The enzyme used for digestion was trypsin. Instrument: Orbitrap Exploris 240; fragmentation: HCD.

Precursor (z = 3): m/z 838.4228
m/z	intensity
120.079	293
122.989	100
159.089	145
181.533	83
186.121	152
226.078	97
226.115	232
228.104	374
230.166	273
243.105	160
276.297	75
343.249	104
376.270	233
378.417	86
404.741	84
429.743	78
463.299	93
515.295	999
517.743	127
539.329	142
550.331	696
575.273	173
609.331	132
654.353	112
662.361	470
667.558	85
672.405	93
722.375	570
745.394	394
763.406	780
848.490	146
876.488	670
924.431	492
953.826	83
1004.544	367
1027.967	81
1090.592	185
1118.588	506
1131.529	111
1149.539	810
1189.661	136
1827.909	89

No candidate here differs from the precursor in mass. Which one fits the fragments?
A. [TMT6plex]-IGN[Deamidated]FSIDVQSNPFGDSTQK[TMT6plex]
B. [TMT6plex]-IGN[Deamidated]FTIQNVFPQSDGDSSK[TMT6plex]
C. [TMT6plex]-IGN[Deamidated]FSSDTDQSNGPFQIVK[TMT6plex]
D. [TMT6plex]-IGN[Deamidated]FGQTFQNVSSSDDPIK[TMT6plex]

Option B.

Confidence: 95%
Labelled peaks:
Imm-F: 120.079
int(PQ): 226.115
tag ion: 230.166
int(QN): 243.105
b1: 343.249
y1: 376.270
y2: 463.299
b3: 515.295
y8-H2O^2: 517.743
y3: 550.331
y9^2: 575.273
b4: 662.361
y5: 722.375
b5-H2O: 745.394
b5: 763.406
a6: 848.490
b6: 876.488
y7: 924.431
b7: 1004.544
a8: 1090.592
b8: 1118.588
y9-H2O: 1131.529
y9: 1149.539